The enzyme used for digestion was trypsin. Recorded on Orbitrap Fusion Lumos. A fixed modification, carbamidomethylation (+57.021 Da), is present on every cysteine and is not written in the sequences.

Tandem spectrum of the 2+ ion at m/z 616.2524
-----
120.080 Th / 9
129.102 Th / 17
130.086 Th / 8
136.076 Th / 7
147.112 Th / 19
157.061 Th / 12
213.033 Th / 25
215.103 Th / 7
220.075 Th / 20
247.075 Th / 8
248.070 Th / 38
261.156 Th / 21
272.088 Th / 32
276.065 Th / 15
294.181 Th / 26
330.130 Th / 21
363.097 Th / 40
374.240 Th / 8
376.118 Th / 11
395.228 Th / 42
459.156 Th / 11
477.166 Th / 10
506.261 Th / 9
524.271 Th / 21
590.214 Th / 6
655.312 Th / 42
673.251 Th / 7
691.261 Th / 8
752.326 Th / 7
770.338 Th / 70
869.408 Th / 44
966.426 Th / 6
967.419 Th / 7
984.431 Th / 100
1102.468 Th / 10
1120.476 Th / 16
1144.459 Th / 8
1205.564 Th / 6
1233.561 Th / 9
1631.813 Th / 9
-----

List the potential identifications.
SCDVDMETFK (prob. 0.99)

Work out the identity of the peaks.
984.431,y8
770.338,y6
869.408,y7
395.228,y3
655.312,y5
363.097,b3
248.070,b2
294.181,y2
330.130,int DVD
524.271,y4
220.075,a2
147.112,y1
129.102,y1-H2O
276.065,int CD
376.118,int DME
477.166,int DMET
506.261,y4-H2O
120.080,F immonium
130.086,y1-NH3
247.075,int DM
1144.459,y9
752.326,y6-H2O
215.103,int DV
966.426,y8-H2O

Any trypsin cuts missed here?
Zero missed sites.

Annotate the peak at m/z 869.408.
m/z 869.408 is identified as y7, representing the last 7 residues (VDMETFK), charge 1+.